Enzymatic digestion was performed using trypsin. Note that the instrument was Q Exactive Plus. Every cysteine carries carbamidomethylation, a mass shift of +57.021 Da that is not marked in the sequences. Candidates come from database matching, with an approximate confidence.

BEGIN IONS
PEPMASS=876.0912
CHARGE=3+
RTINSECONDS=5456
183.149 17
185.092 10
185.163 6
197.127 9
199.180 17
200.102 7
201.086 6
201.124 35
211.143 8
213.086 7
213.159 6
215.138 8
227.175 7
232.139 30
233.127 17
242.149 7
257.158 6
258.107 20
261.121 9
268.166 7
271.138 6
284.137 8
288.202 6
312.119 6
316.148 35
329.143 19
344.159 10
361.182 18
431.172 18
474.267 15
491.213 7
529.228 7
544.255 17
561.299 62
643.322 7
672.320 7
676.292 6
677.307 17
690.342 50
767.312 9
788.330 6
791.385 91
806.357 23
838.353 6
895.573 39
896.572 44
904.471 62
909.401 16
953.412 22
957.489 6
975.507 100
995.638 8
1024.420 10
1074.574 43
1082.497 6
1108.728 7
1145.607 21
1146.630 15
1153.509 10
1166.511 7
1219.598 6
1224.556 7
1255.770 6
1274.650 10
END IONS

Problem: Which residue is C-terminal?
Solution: Arginine (R).

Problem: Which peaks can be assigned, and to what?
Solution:
y2+	232.14
y3+	361.18
y4+	474.27
y5+	561.30
y6+	690.34
y7+	791.39
y8+	904.47
y9+	975.51
y10+	1074.57
y11+	1145.61
y12+	1274.65
b2+	201.12
b3+	316.15
b6+	677.31
b7+	806.36
b8+	953.41
b10+	1153.51
b11+	1224.56
y3-NH3+	344.16
y6-H2O+	672.32
y9-H2O+	957.49
b7-H2O+	788.33
int. DP-CO	185.09
int. LT-H2O	197.13
int. AQ	200.10
int. EA	201.09
int. DP	213.09
int. LT	215.14
int. PY-CO	233.13
int. AVA	242.15
int. QE	258.11
int. PY	261.12
int. AAQ	271.14
int. AQE	329.14
int. PYTE	491.21

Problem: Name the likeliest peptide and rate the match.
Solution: SLDPYTEFEAAQEAVALTESIEGR
Reliability: 99%
Alternative assignments: none close